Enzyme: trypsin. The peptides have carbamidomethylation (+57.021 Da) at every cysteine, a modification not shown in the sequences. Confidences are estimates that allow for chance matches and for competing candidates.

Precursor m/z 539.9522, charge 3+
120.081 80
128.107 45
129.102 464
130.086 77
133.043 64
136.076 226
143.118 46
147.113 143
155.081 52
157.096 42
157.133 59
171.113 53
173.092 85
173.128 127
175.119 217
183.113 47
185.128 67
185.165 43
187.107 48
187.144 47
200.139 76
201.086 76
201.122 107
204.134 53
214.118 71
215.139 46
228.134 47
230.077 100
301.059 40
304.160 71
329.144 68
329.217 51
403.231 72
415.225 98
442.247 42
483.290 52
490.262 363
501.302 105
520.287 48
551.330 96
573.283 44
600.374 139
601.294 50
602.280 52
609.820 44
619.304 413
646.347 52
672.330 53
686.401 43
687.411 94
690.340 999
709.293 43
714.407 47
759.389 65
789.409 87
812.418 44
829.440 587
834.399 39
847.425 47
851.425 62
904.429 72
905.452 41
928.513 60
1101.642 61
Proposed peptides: {"KVTATVNDVAESVER": "99%"}
Elemental formula: C67H116N20O26
Monoisotopic mass: 1616.8370 Da
Precursor mass error: -1.4 ppm
Explained intensity: 65%
Precursor neutral mass: 1616.835 Da
Order not fixed by the main ion series: K1-T3, A4-T5
Ion assignments: 143.118 (internal VA-CO) | 155.081 (internal TA-H2O) | 171.113 (internal VA) | 173.092 (internal TA) | 173.128 (internal VT-CO) | 175.119 (y1+) | 183.113 (internal VT-H2O) | 187.107 (internal SV) | 201.086 (internal AE) | 201.122 (internal VT) | 214.118 (internal VN) | 230.077 (internal ND) | 304.160 (y2+) | 329.144 (internal VND) | 329.217 (b3+) | 403.231 (y3+) | 415.225 (b8++) | 483.290 (b5-H2O+) | 490.262 (y4+) | 501.302 (b5+) | 600.374 (b6+) | 601.294 (y5-H2O+) | 602.280 (y5-NH3+) | 619.304 (y5+) | 672.330 (y6-H2O+) | 690.340 (y6+) | 714.407 (b7+) | 789.409 (y7+) | 812.418 (b8-NH3+) | 829.440 (b8+) | 904.429 (y8+) | 928.513 (b9+)